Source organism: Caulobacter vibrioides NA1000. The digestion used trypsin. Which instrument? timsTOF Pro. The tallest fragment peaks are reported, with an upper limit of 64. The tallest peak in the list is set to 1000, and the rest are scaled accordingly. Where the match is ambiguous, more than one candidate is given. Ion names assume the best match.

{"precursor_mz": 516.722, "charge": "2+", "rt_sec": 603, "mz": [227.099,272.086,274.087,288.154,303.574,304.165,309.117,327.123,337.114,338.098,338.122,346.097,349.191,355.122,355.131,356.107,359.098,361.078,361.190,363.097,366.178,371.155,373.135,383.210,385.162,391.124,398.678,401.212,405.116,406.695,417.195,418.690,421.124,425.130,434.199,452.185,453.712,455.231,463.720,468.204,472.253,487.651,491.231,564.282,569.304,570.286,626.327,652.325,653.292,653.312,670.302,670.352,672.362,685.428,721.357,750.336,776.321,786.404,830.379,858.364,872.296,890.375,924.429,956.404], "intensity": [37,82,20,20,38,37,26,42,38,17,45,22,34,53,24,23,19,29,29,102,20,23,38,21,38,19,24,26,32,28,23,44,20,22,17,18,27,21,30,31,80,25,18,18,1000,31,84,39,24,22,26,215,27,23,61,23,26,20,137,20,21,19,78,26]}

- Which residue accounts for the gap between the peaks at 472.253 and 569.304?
  They sit 97.051 apart, and that matches proline (P) (residue mass 97.053).

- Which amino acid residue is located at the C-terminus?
  Arginine, written R.

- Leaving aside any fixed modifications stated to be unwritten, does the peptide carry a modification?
  Yes (carbamidomethylation on C3).

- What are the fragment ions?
  304.165 is y2, 363.097 is b3, 383.210 is y3-H2O, 401.212 is y3, 406.695 is y7-H2O++, 455.231 is y4-NH3, 472.253 is y4, 569.304 is y5, 653.312 is y6-NH3, 670.352 is y6, 830.379 is y7

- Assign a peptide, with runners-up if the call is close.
  SDC(cam)TPAPER
Posterior probability: 99%

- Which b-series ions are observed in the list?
  b3.

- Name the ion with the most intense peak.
  The ion observed at m/z 569.304 is y5. It represents the last 5 residues (PAPER), charge 1+.

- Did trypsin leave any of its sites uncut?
  Zero missed sites.